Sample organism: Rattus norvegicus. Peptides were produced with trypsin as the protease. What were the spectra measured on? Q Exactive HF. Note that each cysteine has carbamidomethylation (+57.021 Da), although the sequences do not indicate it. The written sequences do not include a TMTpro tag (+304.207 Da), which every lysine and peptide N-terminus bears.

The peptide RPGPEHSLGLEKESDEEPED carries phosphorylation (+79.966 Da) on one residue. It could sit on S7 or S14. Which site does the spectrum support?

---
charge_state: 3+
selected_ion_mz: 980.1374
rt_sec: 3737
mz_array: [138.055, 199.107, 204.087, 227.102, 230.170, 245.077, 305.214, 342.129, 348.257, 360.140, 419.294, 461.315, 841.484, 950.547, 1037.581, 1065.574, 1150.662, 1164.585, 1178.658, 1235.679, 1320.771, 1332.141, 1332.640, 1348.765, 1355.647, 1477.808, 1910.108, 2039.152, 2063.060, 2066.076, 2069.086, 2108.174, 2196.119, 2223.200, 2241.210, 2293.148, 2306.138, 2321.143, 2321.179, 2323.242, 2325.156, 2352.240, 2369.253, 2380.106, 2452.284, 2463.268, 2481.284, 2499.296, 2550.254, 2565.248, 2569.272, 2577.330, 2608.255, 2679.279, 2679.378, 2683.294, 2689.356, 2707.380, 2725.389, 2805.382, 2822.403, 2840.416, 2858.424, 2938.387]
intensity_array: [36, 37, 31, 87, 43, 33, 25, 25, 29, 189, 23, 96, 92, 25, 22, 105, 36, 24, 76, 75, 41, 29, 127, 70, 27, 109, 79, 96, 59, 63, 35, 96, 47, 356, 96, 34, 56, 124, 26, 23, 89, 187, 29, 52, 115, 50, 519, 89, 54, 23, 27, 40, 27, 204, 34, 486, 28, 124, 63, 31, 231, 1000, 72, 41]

With the modification at S14, the peptide reads RPGPEHSLGLEKES(+79.97)DEEPED. Modification at S14 explains b7+ at 1065.574, b11+ at 1477.808 and b13+ at 2039.152; modification at S7 does not.

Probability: 0.99
Fragment ions: {"2481.284": "b17-H3PO4+", "2223.200": "b15-H3PO4+", "360.140": "y3+", "2352.240": "b16-H3PO4+", "2707.380": "b19-H3PO4+", "1477.808": "b11+", "1065.574": "b7+", "2039.152": "b13+", "461.315": "b1+", "2108.174": "b14-H3PO4+", "841.484": "b5+", "1910.108": "b12+", "1178.658": "b8+", "1235.679": "b9+", "1348.765": "b10+", "2380.106": "y19-H3PO4+", "1320.771": "a10+", "2938.387": "precursor+", "1150.662": "a8+", "245.077": "y2-H2O+", "2321.179": "b15+", "342.129": "y3-H2O+", "305.214": "tag ion", "1037.581": "a7+"}